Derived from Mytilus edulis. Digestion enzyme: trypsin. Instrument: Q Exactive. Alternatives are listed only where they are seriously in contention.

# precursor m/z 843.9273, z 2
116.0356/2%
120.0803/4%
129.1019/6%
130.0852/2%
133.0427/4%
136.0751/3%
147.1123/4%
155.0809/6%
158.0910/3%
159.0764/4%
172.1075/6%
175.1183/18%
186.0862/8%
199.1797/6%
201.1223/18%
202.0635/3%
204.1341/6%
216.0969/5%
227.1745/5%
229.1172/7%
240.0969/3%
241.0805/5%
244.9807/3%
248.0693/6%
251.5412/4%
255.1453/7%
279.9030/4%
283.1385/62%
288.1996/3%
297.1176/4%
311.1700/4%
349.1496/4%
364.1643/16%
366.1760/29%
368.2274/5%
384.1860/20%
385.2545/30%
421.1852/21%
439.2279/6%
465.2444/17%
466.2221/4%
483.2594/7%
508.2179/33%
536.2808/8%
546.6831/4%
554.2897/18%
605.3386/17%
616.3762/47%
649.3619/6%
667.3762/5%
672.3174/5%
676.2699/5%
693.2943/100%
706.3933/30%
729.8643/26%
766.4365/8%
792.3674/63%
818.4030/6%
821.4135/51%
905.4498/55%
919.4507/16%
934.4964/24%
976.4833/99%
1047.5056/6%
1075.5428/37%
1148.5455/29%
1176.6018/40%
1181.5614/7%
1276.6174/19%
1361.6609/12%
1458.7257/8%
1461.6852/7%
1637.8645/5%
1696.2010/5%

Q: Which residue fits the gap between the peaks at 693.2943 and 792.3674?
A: Gap 99.0731: valine (V), residue mass 99.0684.

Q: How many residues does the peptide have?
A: 17 residues.

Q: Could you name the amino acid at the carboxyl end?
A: Residue: lysine (K).

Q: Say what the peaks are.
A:
mz,ion
129.1019,y1-H2O+
130.0852,y1-NH3+
133.0427,imm C(cam)
147.1123,y1+
155.0809,internal PG
158.0910,internal GQ-CO
186.0862,internal GQ
201.1223,a2+
204.1341,y2+
216.0969,internal QS
229.1172,b2+
283.1385,internal PGQ
364.1643,y3+
384.1860,internal PGQT
421.1852,y4+
508.2179,y5+
554.2897,internal PGQTVA
676.2699,y7-NH3+
693.2943,y7+
729.8643,y15++
792.3674,y8+
905.4498,y9+
976.4833,y10+
1075.5428,y11+
1176.6018,y12+
1361.6609,y14+
1458.7257,y15+

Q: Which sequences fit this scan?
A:
- VEPGQTVALVGQSGC[Carbamidomethyl]GK	99%